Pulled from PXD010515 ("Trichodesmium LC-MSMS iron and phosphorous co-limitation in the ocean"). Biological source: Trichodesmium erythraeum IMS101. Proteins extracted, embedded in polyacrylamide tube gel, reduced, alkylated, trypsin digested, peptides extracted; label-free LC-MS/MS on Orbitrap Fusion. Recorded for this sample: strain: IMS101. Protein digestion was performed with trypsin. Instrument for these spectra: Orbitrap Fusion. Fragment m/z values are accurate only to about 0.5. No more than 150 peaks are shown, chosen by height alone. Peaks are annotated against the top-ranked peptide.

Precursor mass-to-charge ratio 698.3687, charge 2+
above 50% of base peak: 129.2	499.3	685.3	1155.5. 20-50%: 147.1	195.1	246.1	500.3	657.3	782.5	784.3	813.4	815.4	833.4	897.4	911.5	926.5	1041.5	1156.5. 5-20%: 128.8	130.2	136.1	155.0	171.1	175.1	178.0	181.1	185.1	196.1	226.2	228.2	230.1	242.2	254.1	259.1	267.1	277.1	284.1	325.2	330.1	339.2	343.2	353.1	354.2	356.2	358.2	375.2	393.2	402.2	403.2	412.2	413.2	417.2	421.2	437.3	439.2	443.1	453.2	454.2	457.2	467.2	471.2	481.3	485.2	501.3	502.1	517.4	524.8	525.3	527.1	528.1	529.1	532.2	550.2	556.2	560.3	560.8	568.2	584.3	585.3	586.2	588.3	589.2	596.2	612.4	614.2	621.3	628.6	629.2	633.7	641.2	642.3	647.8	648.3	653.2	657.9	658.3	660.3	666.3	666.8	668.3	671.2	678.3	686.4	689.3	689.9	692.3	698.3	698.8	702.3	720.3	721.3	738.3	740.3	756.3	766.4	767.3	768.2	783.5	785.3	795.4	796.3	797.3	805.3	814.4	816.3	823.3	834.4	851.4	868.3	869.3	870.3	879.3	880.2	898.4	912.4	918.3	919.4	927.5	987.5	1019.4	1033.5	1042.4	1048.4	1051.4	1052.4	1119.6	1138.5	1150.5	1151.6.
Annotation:
147.1: y1
246.1: y2
402.2: y4
499.3: y5
612.4: y6
782.5: y8
911.5: y9
524.8: y10++
1119.6: y11
560.3: y11++
277.1: b2
485.2: b4
614.2: b5
671.2: b6
784.3: b7
897.4: b8
1051.4: b10
1150.5: b11
129.2: y1-H2O
228.2: y2-H2O
259.1: b2-H2O
330.1: b3-H2O
467.2: b4-H2O
596.2: b5-H2O
653.2: b6-H2O
879.3: b8-H2O
1033.5: b10-H2O
457.2: a4
586.2: a5
756.3: a7
689.3: precursor-H2O++
500.3: y5 13C
783.5: y8 13C
785.3: b7 13C
880.2: b8-H2O 13C
898.4: b8 13C
912.4: y9 13C
1052.4: b10 13C
1151.6: b11 13C
Ranked matches:
- EM[+15.9949]AHEGLLPGVVK | high
Mods: oxidation on M2
Formula: C61H102N16O19S
Precursor error: +0.0 ppm
Organism: Trichodesmium erythraeum